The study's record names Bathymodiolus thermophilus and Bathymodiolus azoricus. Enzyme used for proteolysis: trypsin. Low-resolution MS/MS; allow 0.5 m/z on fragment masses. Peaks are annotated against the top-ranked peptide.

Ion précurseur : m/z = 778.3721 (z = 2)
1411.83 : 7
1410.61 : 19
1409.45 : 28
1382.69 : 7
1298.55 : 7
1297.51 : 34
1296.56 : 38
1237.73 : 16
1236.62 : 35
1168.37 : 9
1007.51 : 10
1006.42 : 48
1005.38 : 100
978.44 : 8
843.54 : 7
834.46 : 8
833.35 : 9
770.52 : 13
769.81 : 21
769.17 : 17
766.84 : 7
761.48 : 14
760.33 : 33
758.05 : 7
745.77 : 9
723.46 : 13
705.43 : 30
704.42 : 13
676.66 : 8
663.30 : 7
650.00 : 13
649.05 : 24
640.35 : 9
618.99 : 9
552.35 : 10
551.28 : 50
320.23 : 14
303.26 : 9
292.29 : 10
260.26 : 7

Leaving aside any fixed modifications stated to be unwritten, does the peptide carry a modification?
Negative.

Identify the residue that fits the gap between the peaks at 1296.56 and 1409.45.
Between the peaks lies a gap of 112.89, matching leucine or isoleucine (L/I), for which the residue mass is 113.08.

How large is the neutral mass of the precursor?
1554.730 Da, from (m/z − 1.00728) × 2.

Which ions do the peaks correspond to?
  260.26 y2 +IK
  551.28 y4 +YQ
  723.46 y6 +GD
  1236.62 y11
  618.99 y11^2+
  320.23 b2 +YR
  704.42 b6
  833.35 b7 +E
  1005.38 b9 +GD
  1168.37 b10 +Y
  1296.56 b11 +Q
  649.05 b11^2+
  1409.45 b12 +I
  705.43 b12^2+
  303.26 b2-NH3
  292.29 a2
  769.17 precursor-H2O^2+
  552.35 y4 isotope
  1006.42 b9 isotope
  1237.73 y11 isotope
  1297.51 b11 isotope
  1410.61 b12 isotope

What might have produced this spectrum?
YRPGTEEGDYQIK (very strong)

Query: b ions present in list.
b2, b6, b7, b9, b10, b11 and b12.

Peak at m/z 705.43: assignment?
That peak, m/z 705.43, is b12^2+: the first 12 residues (YRPGTEEGDYQI), charge 2+.

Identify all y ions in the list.
y2, y4, y6 and y11.